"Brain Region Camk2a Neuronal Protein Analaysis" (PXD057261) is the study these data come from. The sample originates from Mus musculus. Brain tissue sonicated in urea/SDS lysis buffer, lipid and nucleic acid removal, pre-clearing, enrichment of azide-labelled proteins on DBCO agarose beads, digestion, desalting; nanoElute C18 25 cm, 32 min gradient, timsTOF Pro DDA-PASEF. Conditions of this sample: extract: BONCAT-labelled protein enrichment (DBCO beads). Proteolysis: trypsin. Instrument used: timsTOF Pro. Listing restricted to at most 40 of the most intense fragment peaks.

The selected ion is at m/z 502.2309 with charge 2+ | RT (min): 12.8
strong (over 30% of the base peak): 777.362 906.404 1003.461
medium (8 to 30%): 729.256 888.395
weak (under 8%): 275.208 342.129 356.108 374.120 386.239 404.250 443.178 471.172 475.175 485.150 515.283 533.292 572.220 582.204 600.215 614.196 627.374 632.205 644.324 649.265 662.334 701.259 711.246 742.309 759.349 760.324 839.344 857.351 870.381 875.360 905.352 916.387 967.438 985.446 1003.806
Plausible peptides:
1) PEDEEEKK | 0.99
Modifications: none | Calculated mass: 1002.4506 Da | Bond coverage: 7 of 7 | Precursor neutral mass: 1002.447 Da | Peptide ends: one end was not made by the enzyme | Order taken from the database: none
Annotated peaks:
mz,ion
275.208,y2
342.129,b3
356.108,EDE-18 internal
374.120,EDE internal
386.239,y3-18
404.250,y3
443.178,a4
471.172,b4
515.283,y4-18
533.292,y4
572.220,a5
582.204,b5-18
600.215,b5
644.324,y5-18
662.334,y5
701.259,a6
711.246,b6-18
729.256,b6
759.349,y6-18
777.362,y6
839.344,b7-18
857.351,b7
888.395,y7-18
906.404,y7
1003.461,precursor